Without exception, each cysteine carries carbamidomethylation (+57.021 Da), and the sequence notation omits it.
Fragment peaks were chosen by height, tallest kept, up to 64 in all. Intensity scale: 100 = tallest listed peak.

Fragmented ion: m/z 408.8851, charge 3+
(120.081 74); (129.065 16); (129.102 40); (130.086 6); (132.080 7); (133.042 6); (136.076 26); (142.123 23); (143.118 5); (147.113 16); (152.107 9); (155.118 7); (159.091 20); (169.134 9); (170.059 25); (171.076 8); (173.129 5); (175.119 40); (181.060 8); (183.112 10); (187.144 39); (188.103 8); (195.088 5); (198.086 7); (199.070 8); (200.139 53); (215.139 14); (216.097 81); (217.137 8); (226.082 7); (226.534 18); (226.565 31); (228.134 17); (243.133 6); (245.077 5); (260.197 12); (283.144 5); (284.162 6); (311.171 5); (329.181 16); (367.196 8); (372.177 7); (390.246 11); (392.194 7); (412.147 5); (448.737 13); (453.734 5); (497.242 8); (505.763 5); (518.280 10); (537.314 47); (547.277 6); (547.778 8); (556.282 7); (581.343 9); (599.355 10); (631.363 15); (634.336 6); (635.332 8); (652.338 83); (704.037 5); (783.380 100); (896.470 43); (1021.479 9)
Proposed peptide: ITNLMDFSKR [near certain]
PTMs: none
Monoisotopic mass: 1223.6332 Da
Mass error: +0.2 ppm
Fragment assignments: 783.380 y6 | 652.338 y5 | 216.097 int. TN | 120.081 imm F | 200.139 int. NL-CO | 537.314 y4 | 896.470 y7 | 175.119 y1 | 187.144 a2 | 228.134 int. NL | 329.181 b3 | 215.139 b2 | 448.737 y7 2+ | 390.246 y3 | 547.778 y9-H2O 2+ 13C | 497.242 y8-NH3 2+ | 188.103 int. TN-CO | 556.282 y9 2+ | 198.086 int. TN-H2O | 392.194 y6 2+ | 547.277 y9-H2O 2+ | 634.336 y5-H2O | 311.171 b3-H2O | 505.763 y8 2+

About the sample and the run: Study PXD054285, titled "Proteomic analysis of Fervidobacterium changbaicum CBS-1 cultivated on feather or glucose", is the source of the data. The sample analysed here came from Fervidobacterium changbaicum. Sample details: strain: CBS-1; genome: CP026721. Proteins were cut into peptides with trypsin. MS instrument: Orbitrap Exploris 480.